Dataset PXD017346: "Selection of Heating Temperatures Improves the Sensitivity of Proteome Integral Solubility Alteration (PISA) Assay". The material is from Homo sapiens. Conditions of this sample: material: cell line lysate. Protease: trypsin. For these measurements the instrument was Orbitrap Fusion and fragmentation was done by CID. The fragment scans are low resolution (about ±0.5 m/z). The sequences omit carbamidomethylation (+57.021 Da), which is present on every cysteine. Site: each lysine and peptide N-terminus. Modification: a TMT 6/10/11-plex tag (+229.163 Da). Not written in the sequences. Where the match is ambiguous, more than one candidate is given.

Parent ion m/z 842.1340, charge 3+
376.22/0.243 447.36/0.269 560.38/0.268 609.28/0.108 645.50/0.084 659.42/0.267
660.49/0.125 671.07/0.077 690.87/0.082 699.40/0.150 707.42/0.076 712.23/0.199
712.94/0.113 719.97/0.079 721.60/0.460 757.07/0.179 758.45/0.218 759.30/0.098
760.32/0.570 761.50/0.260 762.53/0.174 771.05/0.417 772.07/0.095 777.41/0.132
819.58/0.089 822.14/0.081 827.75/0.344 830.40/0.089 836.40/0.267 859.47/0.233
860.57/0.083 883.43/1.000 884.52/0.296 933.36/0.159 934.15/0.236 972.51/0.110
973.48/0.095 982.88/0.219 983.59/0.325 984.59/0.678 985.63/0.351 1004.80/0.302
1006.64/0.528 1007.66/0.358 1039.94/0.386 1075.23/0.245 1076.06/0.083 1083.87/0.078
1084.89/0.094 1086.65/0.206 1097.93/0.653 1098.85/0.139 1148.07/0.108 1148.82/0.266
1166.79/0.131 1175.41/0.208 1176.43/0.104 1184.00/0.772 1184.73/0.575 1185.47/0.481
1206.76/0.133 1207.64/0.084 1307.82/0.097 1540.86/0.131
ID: no confident match
Precursor neutral mass: 2523.380 Da